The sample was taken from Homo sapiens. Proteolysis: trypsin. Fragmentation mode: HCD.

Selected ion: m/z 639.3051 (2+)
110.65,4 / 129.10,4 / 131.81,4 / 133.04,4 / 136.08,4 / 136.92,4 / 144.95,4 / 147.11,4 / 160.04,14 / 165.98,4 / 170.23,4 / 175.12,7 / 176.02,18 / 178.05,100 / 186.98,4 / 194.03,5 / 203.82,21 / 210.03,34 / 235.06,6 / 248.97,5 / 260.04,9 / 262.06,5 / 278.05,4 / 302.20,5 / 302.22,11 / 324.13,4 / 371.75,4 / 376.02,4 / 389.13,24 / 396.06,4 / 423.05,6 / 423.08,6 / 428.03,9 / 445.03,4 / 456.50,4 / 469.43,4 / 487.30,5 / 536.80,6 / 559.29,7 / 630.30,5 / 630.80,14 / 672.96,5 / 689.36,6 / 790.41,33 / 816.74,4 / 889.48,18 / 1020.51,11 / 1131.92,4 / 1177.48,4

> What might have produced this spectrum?
C[+57.0215]PMVTSDIAQR
Confidence in the match: near certain, 99%

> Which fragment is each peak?
a1+ = 133.04 | y1+ = 175.12 | b3+ = 389.13 | y4+ = 487.30 | y10++ = 559.29 | prec-H2O++ = 630.30 | y6+ = 689.36 | y7+ = 790.41 | y8+ = 889.48 | y9+ = 1020.51

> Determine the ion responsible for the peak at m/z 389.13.
Identity of m/z 389.13: b3+ - the first 3 residues (CPM), charge 1+.

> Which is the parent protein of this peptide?
Zinc finger protein 644 (ZNF644, Q9H582), residues 554 to 564.